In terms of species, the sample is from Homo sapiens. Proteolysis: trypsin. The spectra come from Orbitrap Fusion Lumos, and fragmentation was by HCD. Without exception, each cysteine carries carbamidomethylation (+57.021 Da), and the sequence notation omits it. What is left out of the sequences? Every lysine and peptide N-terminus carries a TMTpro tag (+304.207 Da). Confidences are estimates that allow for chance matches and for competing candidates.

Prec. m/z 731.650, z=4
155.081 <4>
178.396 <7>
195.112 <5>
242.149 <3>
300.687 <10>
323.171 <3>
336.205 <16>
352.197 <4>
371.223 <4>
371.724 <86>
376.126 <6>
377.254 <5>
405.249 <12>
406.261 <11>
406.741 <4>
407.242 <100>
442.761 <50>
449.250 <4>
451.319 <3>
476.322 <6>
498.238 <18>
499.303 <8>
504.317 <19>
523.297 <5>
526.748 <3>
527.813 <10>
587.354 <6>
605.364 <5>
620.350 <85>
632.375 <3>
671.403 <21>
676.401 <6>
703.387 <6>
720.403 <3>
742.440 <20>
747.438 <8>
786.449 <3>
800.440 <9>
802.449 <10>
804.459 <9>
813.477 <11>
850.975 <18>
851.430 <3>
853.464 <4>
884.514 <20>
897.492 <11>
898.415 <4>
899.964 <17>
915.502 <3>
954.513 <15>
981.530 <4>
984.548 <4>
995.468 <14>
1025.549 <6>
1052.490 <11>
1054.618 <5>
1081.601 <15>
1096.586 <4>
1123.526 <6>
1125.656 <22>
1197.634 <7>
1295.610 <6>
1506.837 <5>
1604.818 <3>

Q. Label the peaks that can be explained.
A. y5 at 523.297; y6 +P at 620.350; y8 +PT[+79.9663] at 898.415; y9 +P at 995.468; y9++ at 498.238; y10 +G at 1052.490; y10++ at 526.748; y11 +A at 1123.526; y13 +TA at 1295.610; y16 +PLV at 1604.818; y17++ +P at 851.430; y18++ +P at 899.964; b1 +T at 406.261; b4 +PPA at 671.403; b5 +A at 742.440; b6 +A at 813.477; b7 +A at 884.514; b9 +LG at 1054.618; b10 +A at 1125.656; y3-NH3 at 352.197; y7-H3PO4 at 703.387; y8-H3PO4 at 800.440; y9-H3PO4 at 897.492; y9-H3PO4++ at 449.250; y10-H3PO4 at 954.513; y11-H3PO4 at 1025.549; y12-H3PO4 at 1096.586; y13-H3PO4 at 1197.634; y16-H3PO4 at 1506.837; y17-H3PO4++ at 802.449; y18-H3PO4++ at 850.975; int(GP) at 155.081; int(PP) at 195.112; int(ALG) at 242.149; int(GAPP) at 323.171; int(PPT[+79.9663]) at 376.126; int(PPPL) at 405.249; int(PPPLV) at 504.317; int(PPPLVT) at 605.364

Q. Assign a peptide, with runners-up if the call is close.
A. TPPAAAALGAPPPLVTAAGPPT[+79.9663]PPGPPR, probability 99%

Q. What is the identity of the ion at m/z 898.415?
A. m/z 898.415 represents y8, namely the last 8 residues (PTPPGPPR), charge 1+.

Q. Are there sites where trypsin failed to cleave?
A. Count: 0.